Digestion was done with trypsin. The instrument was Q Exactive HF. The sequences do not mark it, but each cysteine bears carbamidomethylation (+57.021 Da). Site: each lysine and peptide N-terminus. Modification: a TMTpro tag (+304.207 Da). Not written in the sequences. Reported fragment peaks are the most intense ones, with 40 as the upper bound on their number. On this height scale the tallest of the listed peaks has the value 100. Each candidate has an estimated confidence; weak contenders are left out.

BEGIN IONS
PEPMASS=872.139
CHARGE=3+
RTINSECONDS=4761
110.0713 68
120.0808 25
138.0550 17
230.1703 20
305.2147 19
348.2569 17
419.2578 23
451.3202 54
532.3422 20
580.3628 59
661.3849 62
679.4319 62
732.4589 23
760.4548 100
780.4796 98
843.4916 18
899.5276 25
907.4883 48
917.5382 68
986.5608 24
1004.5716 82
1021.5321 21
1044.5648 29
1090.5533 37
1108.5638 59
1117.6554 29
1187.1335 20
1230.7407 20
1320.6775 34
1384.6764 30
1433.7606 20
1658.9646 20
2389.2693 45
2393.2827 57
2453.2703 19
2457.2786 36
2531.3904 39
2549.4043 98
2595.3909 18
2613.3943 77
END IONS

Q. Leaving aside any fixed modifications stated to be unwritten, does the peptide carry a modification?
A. Yes, record oxidation on M5.

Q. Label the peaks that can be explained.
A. y1 +K = 451.3202, y2 +E = 580.3628, y3 +V = 679.4319, y4 +T = 780.4796, y5 +H = 917.5382, y6 +S = 1004.5716, y7 +L = 1117.6554, y8 +L = 1230.7407, b1 +N = 419.2578, b2 +I = 532.3422, b3 +E = 661.3849, b4 +V = 760.4548, b5 +M[Oxidation] = 907.4883, b6 +N = 1021.5321, b7 +S = 1108.5638, b9 +FE = 1384.6764, y5-H2O = 899.5276, y6-H2O = 986.5608, b5-CH4SO = 843.4916, b7-CH4SO = 1044.5648, b7-H2O = 1090.5533, b9-CH4SO = 1320.6775, b10-CH4SO = 1433.7606, a4 = 732.4589, imm H = 110.0713, imm F = 120.0808, cleaved tag = 305.2147

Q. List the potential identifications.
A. NIEVM[Oxidation]NSFELLSHTVEK (firm)

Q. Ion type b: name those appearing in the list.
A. b1, b2, b3, b4, b5, b6, b7 and b9.

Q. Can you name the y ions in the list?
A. y1, y2, y3, y4, y5, y6, y7 and y8.

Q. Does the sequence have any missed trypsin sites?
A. No, none.